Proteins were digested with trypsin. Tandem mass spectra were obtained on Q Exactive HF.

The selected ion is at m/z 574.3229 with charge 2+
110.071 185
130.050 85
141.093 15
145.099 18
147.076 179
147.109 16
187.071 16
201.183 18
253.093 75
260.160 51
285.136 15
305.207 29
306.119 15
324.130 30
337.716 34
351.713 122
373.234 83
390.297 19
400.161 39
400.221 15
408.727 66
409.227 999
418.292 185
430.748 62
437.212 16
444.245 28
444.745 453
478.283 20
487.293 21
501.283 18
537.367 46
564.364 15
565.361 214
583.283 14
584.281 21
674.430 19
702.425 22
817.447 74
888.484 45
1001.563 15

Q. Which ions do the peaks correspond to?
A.
y1 147.076
y2 260.160
y5 583.283
b1 418.292
b2 565.361
b3 702.425
b4 817.447
b4++ 409.227
b5 888.484
b5++ 444.745
b6 1001.563
b6++ 501.283
y1-NH3 130.050
b4-H2O++ 400.221
a1 390.297
a2 537.367
a3 674.430
int(DA) 187.071
int(HD) 253.093
int(FH) 285.136
int(HDA) 324.130
int(FHD) 400.161
int(HDAL) 437.212
immonium H 110.071

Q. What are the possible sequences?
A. [iTRAQ8plex]-LFHDALQ - secure, 98%

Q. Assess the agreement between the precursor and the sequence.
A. By calculation the m/z is 574.3243, which means an error of -2.4 ppm.

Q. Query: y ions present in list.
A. y1, y2 and y5.